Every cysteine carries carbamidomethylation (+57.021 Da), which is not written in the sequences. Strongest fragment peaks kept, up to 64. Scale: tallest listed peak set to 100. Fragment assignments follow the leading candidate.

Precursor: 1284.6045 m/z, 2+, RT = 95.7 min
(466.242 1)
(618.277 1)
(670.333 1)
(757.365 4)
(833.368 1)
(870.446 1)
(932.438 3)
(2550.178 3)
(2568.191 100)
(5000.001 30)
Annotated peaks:
  618.28 b5
  833.37 b7 +SQ
  932.44 b8 +V
  2568.19 precursor
Interpretation: YPEDLSQVFM[+15.9949]TCNLISGFFQR
ID confidence: 60%

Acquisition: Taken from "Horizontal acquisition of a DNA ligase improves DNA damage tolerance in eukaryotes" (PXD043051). The biological source of the sample is Adineta vaga. Conditions of this sample: material: whole animal soluble protein extract. For digestion, trypsin was used. The instrument in this experiment was timsTOF Pro.